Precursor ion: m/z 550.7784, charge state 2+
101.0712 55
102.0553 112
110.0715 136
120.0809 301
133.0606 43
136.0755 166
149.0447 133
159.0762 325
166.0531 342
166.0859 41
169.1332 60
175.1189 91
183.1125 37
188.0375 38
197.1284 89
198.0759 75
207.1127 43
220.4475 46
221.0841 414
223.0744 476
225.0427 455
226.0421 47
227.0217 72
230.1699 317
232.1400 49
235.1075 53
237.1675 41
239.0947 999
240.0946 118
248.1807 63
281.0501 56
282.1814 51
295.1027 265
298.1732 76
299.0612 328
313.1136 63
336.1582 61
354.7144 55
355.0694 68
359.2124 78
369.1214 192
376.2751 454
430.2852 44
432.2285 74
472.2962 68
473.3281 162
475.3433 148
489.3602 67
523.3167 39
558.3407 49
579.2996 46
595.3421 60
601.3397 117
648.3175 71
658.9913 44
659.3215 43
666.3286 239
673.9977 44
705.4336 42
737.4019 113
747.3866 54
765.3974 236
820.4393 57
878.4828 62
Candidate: (+229.16)-SDFSVIGM(+15.99), confident, 99%
Modifications: a TMT 6/10/11-plex tag on the N-terminus and oxidation on M8
Formula: C45[13C]4H78N9[15N]O16S
Intensity explained: 32%
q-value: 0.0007
Source protein: Dissimilatory-type sulfite reductase subunit alpha (dsrA, A0A6P1ZMT0)
Peptide ends: one end was not made by the enzyme
Order not shown by the fragments: S1-D2
Marked peaks: 102.0553 = y1-CH4SO, 120.0809 = Imm-F, 159.0762 = y2-CH4SO, 166.0531 = y1, 223.0744 = y2, 230.1699 = intact tag, 336.1582 = y3, 432.2285 = b2, 579.2996 = b3, 648.3175 = b4-H2O, 666.3286 = b4, 737.4019 = a5, 747.3866 = b5-H2O, 765.3974 = b5, 878.4828 = b6

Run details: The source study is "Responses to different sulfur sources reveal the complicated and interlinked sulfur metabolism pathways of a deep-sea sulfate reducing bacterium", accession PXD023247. The sample was prepared from Oceanidesulfovibrio marinus. Sample conditions: run type: fraction series; strain: CS1; material: cells. Cleavage enzyme: trypsin. Tandem mass spectra were obtained on Q Exactive Plus by means of HCD fragmentation.